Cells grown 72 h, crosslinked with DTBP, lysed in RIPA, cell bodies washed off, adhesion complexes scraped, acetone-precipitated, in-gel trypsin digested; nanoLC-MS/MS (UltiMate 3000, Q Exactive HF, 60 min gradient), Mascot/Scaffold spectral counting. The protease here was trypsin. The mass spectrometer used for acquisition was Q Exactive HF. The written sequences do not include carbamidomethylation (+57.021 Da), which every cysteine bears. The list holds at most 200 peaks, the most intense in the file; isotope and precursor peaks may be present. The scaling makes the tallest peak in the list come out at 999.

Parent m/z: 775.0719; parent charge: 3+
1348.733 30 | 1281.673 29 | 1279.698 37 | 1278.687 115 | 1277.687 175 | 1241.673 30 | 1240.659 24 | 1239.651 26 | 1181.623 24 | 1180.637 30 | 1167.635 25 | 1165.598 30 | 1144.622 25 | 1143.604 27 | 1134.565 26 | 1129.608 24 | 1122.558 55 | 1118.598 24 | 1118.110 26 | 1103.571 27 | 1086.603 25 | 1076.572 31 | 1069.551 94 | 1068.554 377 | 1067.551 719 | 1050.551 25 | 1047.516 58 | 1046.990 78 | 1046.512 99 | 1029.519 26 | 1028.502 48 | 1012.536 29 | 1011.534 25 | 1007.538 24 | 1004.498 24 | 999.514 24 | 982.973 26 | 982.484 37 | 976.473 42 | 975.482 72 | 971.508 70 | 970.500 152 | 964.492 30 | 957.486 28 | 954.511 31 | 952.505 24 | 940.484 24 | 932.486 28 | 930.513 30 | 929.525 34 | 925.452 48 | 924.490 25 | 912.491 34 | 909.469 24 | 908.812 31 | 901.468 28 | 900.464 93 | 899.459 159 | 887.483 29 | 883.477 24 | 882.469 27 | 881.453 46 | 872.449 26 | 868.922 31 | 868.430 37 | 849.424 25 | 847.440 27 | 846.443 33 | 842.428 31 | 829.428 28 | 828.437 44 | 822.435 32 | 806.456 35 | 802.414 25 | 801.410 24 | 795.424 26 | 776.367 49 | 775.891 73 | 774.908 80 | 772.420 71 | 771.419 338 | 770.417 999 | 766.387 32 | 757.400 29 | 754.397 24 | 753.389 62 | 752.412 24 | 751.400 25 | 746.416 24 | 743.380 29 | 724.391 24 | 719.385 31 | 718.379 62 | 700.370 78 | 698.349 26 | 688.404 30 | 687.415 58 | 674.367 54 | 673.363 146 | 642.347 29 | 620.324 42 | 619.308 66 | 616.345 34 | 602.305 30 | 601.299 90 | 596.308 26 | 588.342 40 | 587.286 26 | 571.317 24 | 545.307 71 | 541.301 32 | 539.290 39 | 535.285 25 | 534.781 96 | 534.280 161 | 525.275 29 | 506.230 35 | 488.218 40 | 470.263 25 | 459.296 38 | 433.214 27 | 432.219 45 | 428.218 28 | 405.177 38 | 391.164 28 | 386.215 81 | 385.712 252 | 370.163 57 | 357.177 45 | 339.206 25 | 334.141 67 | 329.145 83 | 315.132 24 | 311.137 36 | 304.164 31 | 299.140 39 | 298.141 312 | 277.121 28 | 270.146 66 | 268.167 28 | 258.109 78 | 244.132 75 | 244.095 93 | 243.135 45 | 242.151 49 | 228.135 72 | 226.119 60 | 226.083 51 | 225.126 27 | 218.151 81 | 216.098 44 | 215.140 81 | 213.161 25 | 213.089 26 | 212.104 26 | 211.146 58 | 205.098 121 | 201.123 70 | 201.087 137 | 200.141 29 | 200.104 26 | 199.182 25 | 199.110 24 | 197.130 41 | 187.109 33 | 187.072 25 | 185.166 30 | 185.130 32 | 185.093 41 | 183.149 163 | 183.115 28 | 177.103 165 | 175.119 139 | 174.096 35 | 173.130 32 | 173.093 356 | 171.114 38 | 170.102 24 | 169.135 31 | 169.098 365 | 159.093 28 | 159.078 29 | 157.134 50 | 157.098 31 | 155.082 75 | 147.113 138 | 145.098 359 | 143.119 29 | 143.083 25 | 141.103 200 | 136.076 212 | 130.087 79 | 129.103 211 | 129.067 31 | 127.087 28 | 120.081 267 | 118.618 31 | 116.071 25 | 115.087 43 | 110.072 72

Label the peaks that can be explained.
175.119 (y1), 304.164 (y2), 432.219 (y3), 545.307 (y4), 616.345 (y5), 673.363 (y6), 770.417 (y7), 385.712 (y7 2+), 899.459 (y8), 970.500 (y9), 1067.551 (y10), 534.280 (y10 2+), 1180.637 (y11), 1277.687 (y12), 1348.733 (y13), 205.098 (b2), 334.141 (b3), 405.177 (b4), 506.230 (b5), 619.308 (b6), 718.379 (b7), 846.443 (b8), 975.482 (b9), 1046.512 (b10), 752.412 (y7-H2O), 753.389 (y7-NH3), 881.453 (y8-H2O), 525.275 (y10-H2O 2+), 488.218 (b5-H2O), 601.299 (b6-H2O), 700.370 (b7-H2O), 1028.502 (b10-H2O), 177.103 (a2), 127.087 (internal PG-CO), 129.067 (internal GA), 141.103 (internal AP-CO), 145.098 (internal AT-CO), 155.082 (internal PG), 157.134 (internal AL-CO), 169.098 (internal AP), 173.093 (internal AT), 183.149 (internal PI-CO), 185.130 (internal AL), 185.166 (internal LV-CO), 197.130 (internal TL-H2O), 200.141 (internal VQ-CO), 201.087 (internal EA), 211.146 (internal PI), 213.161 (internal LV), 215.140 (internal TL), 226.119 (internal PGA), 228.135 (internal VQ), 242.151 (internal LQ), 258.109 (internal QE), 277.121 (internal FE), 298.141 (internal EAP), 311.137 (internal QEA-H2O), 329.145 (internal QEA), 339.206 (internal PGAL), 357.177 (internal VQE), 428.218 (internal VQEA), 470.263 (internal LVQE), 596.308 (internal PGALQE), 120.081 (immonium F), 170.102 (internal AP iso1), 174.096 (internal AT iso1), 386.215 (y7 2+ iso1), 534.781 (y10 2+ iso1), 535.285 (y10 2+ iso2), 602.305 (b6-H2O iso1), 674.367 (y6 iso1), 719.385 (b7 iso1), 754.397 (y7-NH3 iso1), 771.419 (y7 iso1), 772.420 (y7 iso2), 847.440 (b8 iso1), 900.464 (y8 iso1), 901.468 (y8 iso2), 971.508 (y9 iso1), 1047.516 (b10 iso1), 1068.554 (y10 iso1), 1069.551 (y10 iso2), 1278.687 (y12 iso1), 1279.698 (y12 iso2)

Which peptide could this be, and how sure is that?
GFEATLVQEAPIPAEPGALQER
Estimated probability: 0.99

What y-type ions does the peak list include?
y1, y2, y3, y4, y5, y6, y7, y8, y9, y10, y11, y12 and y13.

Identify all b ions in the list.
b2, b3, b4, b5, b6, b7, b8, b9 and b10.